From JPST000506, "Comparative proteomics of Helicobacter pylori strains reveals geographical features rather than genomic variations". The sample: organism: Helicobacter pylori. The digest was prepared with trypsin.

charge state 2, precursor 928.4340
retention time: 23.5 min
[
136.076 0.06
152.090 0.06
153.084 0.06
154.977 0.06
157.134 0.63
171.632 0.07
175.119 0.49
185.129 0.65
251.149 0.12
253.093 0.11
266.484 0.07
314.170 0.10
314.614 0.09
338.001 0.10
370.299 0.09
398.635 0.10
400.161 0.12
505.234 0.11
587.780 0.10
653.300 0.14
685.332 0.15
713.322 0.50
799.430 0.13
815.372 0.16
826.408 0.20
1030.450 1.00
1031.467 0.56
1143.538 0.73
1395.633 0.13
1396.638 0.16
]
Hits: {"AIEFDHLTNYFTNDR": 0.50, "ALEFDHLTNYFTNDR": 0.50}
The sequence fits with Ile and with Leu.
Measured neutral mass: 1854.853 Da
Identified fragments (first sequence): 136.076 is Imm-Y, 157.134 is a2, 175.119 is y1, 185.129 is b2, 251.149 is internal-HL, 253.093 is internal-DH, 314.170 is b3, 400.161 is internal-FDH, 505.234 is y4, 685.332 is a6, 713.322 is b6, 815.372 is y6, 826.408 is b7, 1030.450 is y8, 1143.538 is y9, 1395.633 is y11, 1396.638 is y11+i